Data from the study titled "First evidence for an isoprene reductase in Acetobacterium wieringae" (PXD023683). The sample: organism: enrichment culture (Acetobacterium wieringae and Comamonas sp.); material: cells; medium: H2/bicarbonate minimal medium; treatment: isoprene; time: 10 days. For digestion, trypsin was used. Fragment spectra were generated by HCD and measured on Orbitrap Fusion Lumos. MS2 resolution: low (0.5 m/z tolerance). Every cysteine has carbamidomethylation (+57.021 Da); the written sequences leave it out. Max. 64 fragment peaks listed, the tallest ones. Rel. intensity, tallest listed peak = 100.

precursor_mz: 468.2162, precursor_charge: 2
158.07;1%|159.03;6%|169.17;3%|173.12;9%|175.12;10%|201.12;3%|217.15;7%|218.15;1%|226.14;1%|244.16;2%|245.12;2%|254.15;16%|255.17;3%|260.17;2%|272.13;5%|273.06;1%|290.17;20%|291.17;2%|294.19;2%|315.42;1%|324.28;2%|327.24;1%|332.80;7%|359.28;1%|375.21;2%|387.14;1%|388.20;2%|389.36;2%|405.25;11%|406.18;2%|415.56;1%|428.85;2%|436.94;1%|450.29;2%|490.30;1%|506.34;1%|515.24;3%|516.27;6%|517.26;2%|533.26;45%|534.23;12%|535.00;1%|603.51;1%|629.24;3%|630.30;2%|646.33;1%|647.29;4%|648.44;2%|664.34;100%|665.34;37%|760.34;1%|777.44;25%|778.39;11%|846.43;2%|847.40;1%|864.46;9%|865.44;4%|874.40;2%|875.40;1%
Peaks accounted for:
| m/z | ion |
|---|---|
| 159.03 | b2 |
| 175.12 | y1 |
| 244.16 | a3 |
| 254.15 | b3-H2O |
| 290.17 | y2 |
| 332.80 | y5^2 |
| 389.36 | y6^2 |
| 405.25 | y3 |
| 406.18 | y3 13C |
| 515.24 | y4-H2O |
| 516.27 | y4-NH3 |
| 517.26 | y4-NH3 13C |
| 533.26 | y4 |
| 534.23 | y4 13C |
| 629.24 | b6-NH3 |
| 647.29 | y5-NH3 |
| 664.34 | y5 |
| 665.34 | y5 13C |
| 777.44 | y6 |
| 778.39 | y6 13C |
| 864.46 | y7 |
| 865.44 | y7 13C |
Rank 1: ASIMQDDR
Confidence: 0.99
Runners-up: none close
Elemental formula: C36H62N12O15S
Calculated monoisotopic mass: 934.4178 Da
Precursor error: +0.0 ppm
Intensity explained: 82%
Measured neutral mass: 934.418 Da